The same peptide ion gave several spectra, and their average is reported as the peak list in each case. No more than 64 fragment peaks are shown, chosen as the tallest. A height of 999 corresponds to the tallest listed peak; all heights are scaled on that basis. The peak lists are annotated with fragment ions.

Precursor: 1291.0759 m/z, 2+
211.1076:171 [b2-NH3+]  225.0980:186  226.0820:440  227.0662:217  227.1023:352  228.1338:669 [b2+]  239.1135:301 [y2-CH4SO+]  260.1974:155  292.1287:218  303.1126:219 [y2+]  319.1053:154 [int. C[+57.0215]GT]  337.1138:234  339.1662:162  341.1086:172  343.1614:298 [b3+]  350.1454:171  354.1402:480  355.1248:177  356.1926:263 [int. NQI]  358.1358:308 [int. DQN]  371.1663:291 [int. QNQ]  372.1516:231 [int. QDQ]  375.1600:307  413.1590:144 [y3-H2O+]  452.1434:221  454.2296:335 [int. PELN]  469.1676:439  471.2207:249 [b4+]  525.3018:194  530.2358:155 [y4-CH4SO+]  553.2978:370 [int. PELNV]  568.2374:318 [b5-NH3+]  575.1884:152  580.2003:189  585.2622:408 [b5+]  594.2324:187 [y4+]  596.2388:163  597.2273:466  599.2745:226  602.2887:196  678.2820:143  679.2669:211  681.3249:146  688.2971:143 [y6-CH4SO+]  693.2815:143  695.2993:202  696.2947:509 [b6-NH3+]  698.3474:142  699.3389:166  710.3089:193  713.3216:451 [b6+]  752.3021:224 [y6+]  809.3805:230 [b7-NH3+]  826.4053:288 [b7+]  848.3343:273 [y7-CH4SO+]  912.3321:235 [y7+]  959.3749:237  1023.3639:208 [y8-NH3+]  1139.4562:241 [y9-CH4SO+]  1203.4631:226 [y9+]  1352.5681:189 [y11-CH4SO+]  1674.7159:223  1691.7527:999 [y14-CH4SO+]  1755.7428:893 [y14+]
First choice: VQDQNQIPELNVYQC[+57.0215]GTYQM[+15.9949]H (firm, 99%)
Modified residues: carbamidomethylation on C15 and oxidation on M20
Matched intensity: 58%
Protein match: S-ribosylhomocysteine lyase (luxS, P45578)
Protein positions: 114-134
Stretches of unproven order: V1-Q2, P8-V12, Y13-Q14, G16-T17, Y18-Q19, M20-H21

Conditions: Derived from Escherichia coli. Ions fragmented via HCD.